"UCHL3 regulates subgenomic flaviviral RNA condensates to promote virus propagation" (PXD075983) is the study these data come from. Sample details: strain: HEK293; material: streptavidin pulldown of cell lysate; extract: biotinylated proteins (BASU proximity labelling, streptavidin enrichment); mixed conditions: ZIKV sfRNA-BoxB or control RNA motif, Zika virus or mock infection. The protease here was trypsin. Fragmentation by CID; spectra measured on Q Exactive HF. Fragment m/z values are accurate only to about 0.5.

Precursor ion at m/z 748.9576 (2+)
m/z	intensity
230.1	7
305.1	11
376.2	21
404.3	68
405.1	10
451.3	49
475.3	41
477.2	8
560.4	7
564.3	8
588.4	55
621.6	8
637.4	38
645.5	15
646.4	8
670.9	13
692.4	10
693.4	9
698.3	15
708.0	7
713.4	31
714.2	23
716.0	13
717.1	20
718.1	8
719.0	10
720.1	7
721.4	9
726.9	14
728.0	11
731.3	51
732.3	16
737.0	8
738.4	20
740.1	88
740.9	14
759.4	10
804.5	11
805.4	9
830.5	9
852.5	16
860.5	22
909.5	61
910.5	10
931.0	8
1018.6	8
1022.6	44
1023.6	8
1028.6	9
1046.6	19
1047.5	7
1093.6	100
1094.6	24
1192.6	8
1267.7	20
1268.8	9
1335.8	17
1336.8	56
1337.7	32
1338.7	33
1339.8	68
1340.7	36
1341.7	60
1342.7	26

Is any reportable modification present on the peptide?
Yes, a TMTpro tag on the N-terminus and a TMTpro tag on K8.

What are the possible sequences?
[TMTpro]-VALGNTWK[TMTpro]
Assignment confidence: very high

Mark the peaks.
451.3 [y1]; 637.4 [y2]; 738.4 [y3]; 852.5 [y4]; 909.5 [y5]; 1022.6 [y6]; 1093.6 [y7]; 404.3 [b1]; 475.3 [b2]; 588.4 [b3]; 645.5 [b4]; 759.4 [b5]; 860.5 [b6]; 1046.6 [b7]; 721.4 [y3-17]; 1028.6 [b7-18]; 376.2 [a1]; 560.4 [a3]; 1018.6 [a7]; 740.1 [prec-18(2+)]; 646.4 [b4 iso1]; 910.5 [y5 iso1]; 1023.6 [y6 iso1]; 1047.5 [b7 iso1]; 1094.6 [y7 iso1]

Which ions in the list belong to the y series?
y1, y2, y3, y4, y5, y6 and y7.